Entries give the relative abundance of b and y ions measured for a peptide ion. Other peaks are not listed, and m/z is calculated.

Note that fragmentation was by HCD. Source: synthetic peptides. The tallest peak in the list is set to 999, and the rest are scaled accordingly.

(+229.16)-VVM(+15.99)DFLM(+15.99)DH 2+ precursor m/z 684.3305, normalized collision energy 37
'156.077','999' y1
'271.104','490' y2
'329.239','280' b1
'418.139','130' y3
'428.307','170' b2
'531.223','20' y4
'575.342','50' b3
'678.292','30' y5
'690.369','280' b4
'837.438','150' b5
'950.522','120' b6

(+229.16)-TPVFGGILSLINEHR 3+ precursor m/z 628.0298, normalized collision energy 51
'175.119','539' y1
'312.178','410' y2
'331.218','999' b1
'428.271','50' b2
'441.220','70' y3
'527.339','849' b3
'555.263','170' y4
'668.347','150' y5
'674.407','140' b4
'731.429','250' b5
'781.432','60' y6
'788.450','589' b6
'868.464','160' y7
'901.534','50' b7
'981.548','50' y8

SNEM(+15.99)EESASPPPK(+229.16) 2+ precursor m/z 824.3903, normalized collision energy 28
'331.125','10' b3
'376.276','50' y1
'473.328','80' y2
'478.160','50' b4
'570.381','150' y3
'607.203','30' b5
'667.434','999' y4
'736.245','50' b6
'754.466','240' y5
'823.277','30' b7
'894.315','40' b8
'912.535','80' y7
'981.347','80' b9
'1041.578','30' y8